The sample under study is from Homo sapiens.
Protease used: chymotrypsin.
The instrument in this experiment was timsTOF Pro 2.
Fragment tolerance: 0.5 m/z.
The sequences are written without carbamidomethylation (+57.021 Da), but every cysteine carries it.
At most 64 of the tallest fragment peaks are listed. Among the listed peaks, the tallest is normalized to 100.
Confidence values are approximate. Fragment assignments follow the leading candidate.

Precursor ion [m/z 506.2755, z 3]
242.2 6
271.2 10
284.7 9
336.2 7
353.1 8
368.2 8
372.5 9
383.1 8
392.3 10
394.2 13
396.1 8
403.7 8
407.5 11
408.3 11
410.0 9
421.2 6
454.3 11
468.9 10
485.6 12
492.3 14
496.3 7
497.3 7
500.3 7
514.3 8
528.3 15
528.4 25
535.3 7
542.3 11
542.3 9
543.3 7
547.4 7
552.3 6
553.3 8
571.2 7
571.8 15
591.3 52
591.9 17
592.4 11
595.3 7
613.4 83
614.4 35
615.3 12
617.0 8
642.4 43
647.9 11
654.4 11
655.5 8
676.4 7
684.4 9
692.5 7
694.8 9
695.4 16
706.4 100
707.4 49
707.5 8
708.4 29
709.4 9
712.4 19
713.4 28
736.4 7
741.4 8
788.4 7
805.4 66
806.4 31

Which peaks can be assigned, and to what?
336.2: y3 | 492.3: y4 | 514.3: a5 | 542.3: b5 | 591.3: y5 | 595.3: b6-18 | 613.4: b6 | 614.4: b6 M+1 | 647.9: b12^2+ | 676.4: b13^2+ | 706.4: y6 | 707.4: y6 M+1 | 712.4: b7 | 788.4: y7-17 | 805.4: y7 | 806.4: y7 M+1

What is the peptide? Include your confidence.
{"AKNDLAVVDVRIGM(ox)": "99%"}

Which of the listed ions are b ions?
b5, b6, b7, b12 and b13.

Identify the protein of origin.
Nucleolin (NCL, P19338), residues 332 to 345.